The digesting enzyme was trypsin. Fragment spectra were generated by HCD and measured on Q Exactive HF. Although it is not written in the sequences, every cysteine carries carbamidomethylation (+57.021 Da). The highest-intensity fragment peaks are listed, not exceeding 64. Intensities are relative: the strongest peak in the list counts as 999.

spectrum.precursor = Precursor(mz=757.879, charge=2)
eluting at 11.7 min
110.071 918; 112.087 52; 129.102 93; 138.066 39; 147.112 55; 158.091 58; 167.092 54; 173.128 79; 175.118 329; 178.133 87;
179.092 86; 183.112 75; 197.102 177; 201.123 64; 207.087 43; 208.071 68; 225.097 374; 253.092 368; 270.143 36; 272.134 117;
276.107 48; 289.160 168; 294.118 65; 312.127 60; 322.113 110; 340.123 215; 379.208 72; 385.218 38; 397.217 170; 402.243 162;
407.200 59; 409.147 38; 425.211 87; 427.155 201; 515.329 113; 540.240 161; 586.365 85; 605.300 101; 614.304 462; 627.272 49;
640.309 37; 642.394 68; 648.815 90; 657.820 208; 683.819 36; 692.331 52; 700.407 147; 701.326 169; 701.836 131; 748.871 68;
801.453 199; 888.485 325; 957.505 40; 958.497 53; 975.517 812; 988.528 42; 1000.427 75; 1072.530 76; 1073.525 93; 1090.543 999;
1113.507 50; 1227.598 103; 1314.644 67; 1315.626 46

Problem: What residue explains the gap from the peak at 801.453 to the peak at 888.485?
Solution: Taking the difference yields 87.032, in agreement with serine (S), residue mass 87.032.

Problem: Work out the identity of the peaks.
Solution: 1090.543 -> y(10), 110.071 -> H immonium, 975.517 -> y(9), 614.304 -> y(11)^2, 225.097 -> internal SH, 253.092 -> internal HD, 175.118 -> y(1), 888.485 -> y(8), 340.123 -> internal SHD, 657.820 -> y(12)^2, 427.155 -> internal SSHD, 801.453 -> y(7), 197.102 -> internal SH-28, 397.217 -> a(4), 289.160 -> y(2), 402.243 -> y(3), 540.240 -> b(5), 700.407 -> y(6), 272.134 -> y(2)-17, 515.329 -> y(4), 322.113 -> internal SHD-18, 1227.598 -> y(11), 605.300 -> y(11)-18^2, 1073.525 -> y(10)-17, 648.815 -> y(12)-18^2, 425.211 -> b(4), 586.365 -> y(5), 173.128 -> a(2), 1072.530 -> y(10)-18, 1000.427 -> b(10), 183.112 -> b(2)-18, 748.871 -> precursor-18^2, 1314.644 -> y(12), 294.118 -> internal SSH-18, 201.123 -> b(2), 312.127 -> internal SSH, 407.200 -> b(4)-18, 158.091 -> y(1)-17, 958.497 -> y(9)-17, 112.087 -> R-17 immonium, 692.331 -> y(13)-18^2, 1113.507 -> b(11), 627.272 -> b(6), 207.087 -> internal SH-18, 957.505 -> y(9)-18, 385.218 -> y(3)-17, 270.143 -> b(3)-18

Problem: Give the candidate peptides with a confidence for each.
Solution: ISSHDSSTNALINR
Confidence in the match: 99%
Other possibilities: none in contention

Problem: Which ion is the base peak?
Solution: That's y(10) at m/z 1090.543, in other words the last 10 residues (DSSTNALINR), charge 1+.

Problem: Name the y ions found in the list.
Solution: y1, y2, y3, y4, y5, y6, y7, y8, y9, y10, y11 and y12.

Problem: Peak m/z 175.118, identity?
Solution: The peak at m/z 175.118 is y(1): the last residue (R), charge 1+.

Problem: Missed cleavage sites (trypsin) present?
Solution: It has none.